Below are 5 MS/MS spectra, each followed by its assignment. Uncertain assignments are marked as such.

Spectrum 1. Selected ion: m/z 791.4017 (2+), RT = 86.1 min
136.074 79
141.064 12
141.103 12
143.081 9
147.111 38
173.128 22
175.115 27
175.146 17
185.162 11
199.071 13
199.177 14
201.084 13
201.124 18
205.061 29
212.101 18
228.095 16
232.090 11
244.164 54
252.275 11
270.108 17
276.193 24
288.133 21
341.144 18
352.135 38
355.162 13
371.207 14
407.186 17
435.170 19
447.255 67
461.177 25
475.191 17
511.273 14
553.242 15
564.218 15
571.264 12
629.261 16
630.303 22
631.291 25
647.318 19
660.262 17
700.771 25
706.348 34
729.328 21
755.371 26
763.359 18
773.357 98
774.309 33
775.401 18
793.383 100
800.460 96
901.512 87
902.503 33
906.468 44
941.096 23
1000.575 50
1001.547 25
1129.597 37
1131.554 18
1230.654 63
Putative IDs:
* M[Oxidation]GFTEVTPVTGASLR: probable
Annotated peaks:
b_2-CH4SO: 141.064
y_1: 175.115
b_2: 205.061
b_3-CH4SO: 288.133
b_3: 352.135
b_4-H2O: 435.170
b_5-H2O: 564.218
y_8: 800.460
y_9: 901.512
y_10: 1000.575
y_12: 1230.654

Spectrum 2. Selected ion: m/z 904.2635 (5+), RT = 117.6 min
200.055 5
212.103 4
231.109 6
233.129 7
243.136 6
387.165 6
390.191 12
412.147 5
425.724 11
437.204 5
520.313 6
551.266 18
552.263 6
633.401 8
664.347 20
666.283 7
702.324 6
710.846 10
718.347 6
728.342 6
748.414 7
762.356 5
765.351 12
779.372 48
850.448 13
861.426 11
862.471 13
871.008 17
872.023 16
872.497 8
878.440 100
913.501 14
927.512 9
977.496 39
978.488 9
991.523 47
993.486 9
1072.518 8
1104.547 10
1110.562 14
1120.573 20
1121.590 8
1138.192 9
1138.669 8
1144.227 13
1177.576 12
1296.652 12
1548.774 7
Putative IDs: no peptide assigned

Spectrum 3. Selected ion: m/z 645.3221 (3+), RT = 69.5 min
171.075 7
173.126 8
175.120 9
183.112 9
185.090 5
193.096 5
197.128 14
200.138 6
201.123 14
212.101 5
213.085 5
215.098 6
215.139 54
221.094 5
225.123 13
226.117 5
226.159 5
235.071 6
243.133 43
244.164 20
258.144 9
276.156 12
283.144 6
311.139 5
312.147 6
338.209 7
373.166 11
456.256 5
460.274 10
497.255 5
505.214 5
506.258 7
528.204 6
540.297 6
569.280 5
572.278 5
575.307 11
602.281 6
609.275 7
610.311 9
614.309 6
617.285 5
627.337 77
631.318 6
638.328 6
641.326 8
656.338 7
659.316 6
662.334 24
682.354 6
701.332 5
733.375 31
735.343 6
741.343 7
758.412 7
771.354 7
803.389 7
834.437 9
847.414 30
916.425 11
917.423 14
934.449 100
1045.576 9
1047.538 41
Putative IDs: not identified

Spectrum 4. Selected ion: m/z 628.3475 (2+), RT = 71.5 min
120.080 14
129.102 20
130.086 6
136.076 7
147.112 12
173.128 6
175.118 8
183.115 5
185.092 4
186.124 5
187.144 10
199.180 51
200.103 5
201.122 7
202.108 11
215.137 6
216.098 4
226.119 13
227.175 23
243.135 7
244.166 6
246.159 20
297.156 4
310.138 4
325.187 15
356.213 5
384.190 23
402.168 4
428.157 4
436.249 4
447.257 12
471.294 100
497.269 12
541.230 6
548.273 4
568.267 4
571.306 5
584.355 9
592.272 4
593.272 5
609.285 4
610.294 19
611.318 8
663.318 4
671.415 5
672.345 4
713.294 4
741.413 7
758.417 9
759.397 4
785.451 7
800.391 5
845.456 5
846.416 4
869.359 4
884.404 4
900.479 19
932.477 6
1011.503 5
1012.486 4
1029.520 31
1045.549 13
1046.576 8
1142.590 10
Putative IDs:
* ILEDNSIPQVK: probable
Annotated peaks:
y_1-H2O: 129.102
y_1-NH3: 130.086
y_1: 147.112
internal SI-CO: 173.128
internal SI-H2O: 183.115
a_2: 199.180
internal SI: 201.122
internal LE-CO: 215.137
internal PQ: 226.119
b_2: 227.175
internal LE: 243.135
internal PQV: 325.187
b_3: 356.213
y_4: 471.294
b_5-NH3: 568.267
y_6: 671.415
y_7: 785.451
y_8: 900.479
y_9-H2O: 1011.503
y_9-NH3: 1012.486
y_9: 1029.520
y_10: 1142.590

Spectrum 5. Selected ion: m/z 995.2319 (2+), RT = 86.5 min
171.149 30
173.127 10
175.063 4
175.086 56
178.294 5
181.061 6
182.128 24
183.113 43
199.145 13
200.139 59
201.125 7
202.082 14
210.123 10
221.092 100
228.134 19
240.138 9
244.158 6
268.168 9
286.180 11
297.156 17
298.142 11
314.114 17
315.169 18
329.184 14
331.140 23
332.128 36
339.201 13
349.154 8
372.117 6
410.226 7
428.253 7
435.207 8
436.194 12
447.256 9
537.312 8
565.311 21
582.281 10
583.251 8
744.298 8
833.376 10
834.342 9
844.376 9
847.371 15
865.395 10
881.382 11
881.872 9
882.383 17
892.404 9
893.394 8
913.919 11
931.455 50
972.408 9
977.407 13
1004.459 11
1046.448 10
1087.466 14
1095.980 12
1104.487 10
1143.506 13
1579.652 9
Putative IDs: unidentified

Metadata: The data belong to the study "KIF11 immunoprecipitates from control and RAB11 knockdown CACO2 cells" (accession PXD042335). Species: Homo sapiens. Sample conditions: strain: Caco2; material: cell lysate immunoprecipitate. The digest was prepared with trypsin. MS/MS on Q Exactive HF, fragmentation by HCD.